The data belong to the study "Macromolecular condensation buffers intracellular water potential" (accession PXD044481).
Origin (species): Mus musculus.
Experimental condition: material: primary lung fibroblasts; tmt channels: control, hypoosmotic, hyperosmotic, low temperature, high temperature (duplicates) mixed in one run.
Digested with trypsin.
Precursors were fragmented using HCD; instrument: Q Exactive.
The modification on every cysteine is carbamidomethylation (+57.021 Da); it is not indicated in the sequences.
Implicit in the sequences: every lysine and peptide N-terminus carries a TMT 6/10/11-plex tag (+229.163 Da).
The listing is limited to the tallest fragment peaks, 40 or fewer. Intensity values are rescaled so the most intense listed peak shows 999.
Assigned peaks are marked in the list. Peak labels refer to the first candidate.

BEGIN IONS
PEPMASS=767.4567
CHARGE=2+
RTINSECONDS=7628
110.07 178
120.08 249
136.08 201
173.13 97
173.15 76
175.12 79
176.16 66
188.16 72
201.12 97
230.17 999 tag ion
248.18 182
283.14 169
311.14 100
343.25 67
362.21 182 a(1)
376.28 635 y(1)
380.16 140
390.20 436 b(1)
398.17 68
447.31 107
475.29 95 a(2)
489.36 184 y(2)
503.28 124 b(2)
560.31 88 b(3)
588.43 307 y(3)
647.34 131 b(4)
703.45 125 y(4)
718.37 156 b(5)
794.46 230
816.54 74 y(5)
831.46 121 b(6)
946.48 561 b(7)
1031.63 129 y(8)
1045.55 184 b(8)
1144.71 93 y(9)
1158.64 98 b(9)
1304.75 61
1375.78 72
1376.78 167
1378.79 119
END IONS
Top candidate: CLGSALDVIK
Confidence in the match: secure
Modifications: only the fixed ones | Calculated mass: 1532.9002 Da | Matched intensity: 65% | Backbone bonds with an ion: 9 of 9 | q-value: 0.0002 | Protein's organism: Mus musculus